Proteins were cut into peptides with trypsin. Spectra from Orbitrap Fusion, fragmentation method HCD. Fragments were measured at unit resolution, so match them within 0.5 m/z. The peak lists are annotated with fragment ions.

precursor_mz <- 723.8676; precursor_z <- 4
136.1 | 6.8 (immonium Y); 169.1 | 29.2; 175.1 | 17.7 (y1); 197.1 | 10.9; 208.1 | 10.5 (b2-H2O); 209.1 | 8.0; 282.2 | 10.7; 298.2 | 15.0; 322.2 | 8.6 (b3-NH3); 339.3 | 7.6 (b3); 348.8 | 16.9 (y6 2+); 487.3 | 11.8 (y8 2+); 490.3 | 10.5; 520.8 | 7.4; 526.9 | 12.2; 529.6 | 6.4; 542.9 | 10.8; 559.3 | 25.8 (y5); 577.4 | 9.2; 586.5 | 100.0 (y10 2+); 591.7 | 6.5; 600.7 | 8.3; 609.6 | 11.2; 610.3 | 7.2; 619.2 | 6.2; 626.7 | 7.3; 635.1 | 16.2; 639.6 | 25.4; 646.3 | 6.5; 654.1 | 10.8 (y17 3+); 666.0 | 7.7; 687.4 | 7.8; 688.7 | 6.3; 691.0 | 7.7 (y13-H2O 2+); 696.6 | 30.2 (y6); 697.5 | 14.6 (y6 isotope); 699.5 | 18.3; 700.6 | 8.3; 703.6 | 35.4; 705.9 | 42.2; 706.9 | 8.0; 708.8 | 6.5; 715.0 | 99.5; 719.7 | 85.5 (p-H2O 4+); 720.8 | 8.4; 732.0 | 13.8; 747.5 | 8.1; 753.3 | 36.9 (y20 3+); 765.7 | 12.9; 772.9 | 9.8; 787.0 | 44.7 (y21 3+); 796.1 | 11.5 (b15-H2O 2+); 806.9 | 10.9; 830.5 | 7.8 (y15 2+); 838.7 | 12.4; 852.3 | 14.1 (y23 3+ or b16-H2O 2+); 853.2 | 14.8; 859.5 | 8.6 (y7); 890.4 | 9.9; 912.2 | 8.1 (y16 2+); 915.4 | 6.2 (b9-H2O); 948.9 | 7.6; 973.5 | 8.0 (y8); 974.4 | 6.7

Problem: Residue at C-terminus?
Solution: R, that is, arginine.

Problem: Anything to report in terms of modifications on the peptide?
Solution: Yes. Modification(s): oxidation on M13.

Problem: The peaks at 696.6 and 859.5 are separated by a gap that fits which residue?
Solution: The gap equals 162.9 and corresponds to tyrosine (Y), which has a residue mass of 163.1.

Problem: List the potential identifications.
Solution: QPLPVTPTVHYNM[Oxidation]GGIPTNYHGEVVR (0.99)